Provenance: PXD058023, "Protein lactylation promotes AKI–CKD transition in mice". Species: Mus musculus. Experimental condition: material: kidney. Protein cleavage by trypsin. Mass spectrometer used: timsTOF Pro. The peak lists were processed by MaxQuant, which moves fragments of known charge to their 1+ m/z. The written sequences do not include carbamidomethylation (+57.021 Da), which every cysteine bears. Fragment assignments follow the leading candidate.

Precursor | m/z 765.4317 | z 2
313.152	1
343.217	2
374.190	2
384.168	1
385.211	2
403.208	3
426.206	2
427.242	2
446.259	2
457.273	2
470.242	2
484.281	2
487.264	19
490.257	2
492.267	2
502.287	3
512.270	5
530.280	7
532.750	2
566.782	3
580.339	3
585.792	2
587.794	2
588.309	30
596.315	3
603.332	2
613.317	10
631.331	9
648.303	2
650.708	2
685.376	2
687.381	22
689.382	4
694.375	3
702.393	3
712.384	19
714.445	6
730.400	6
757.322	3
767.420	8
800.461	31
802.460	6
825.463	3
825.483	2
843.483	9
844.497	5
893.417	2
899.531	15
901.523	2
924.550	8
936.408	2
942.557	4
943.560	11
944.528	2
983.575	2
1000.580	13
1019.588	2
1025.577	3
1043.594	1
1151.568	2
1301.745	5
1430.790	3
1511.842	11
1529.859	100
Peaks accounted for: [(487.26, "y4"), (588.31, "y5 +T"), (687.38, "y6 +V"), (800.46, "y7 +I"), (899.53, "y8 +V"), (1000.58, "y9 +T"), (1301.75, "y11 +SK(+86.04)"), (1430.79, "y12 +E"), (530.28, "b4"), (631.33, "b5 +T"), (730.40, "b6 +V"), (843.48, "b7 +I"), (942.56, "b8 +V"), (1043.59, "b9 +T"), (470.24, "y4-17"), (512.27, "b4-18"), (613.32, "b5-18"), (712.38, "b6-18"), (924.55, "b8-18"), (502.29, "a4"), (603.33, "a5"), (1529.86, "parent"), (313.15, "internal-PSQ"), (385.21, "internal-VTPS")]
Peptide matches:
1. VESK(+86.04)TVIVTPSQR - 0.90
Modified residues: hydroxyisobutyrylation on K4
Mass error: +1.8 ppm
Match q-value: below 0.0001
Source protein: Phosphoenolpyruvate carboxykinase [GTP], mitochondrial (Pck2, Q8BH04)
Position in protein: 105-117
Protein's organism: Mus musculus
Precursor neutral mass: 1528.849 Da
Residues the ladder does not order: S3-K4, P10-R13